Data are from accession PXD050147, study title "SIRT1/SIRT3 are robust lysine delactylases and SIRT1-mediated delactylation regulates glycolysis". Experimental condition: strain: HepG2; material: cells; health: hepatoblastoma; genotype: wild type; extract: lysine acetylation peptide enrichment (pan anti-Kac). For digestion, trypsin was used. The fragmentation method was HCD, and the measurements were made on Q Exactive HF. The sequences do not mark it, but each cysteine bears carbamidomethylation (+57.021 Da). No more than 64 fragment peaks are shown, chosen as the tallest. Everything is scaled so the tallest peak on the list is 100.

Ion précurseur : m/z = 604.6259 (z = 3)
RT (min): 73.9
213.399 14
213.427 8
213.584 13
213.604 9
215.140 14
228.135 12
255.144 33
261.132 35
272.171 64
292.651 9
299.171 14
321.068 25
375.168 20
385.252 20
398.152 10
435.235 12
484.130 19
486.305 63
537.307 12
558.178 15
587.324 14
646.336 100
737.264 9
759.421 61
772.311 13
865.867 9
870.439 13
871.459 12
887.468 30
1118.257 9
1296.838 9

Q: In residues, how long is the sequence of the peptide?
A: 14 residues long.

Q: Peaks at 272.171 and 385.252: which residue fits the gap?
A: Observed difference: 113.081. Matching residue: leucine or isoleucine (L/I). Residue mass: 113.084.

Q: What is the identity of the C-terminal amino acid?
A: Arginine [R].

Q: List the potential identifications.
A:
1. TLCCYGK[Acetyl]QLCTIPR (high, 99%)

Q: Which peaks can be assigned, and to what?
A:
  215.140 b2
  228.135 internal GK[Acetyl]
  255.144 y2-NH3
  272.171 y2
  299.171 internal K[Acetyl]Q
  321.068 internal CC
  375.168 b3
  385.252 y3
  435.235 y7-H2O++
  484.130 internal CCY
  486.305 y4
  646.336 y5
  737.264 b6-H2O
  759.421 y6
  870.439 y7-NH3
  887.468 y7

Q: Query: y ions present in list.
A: y2, y3, y4, y5, y6 and y7.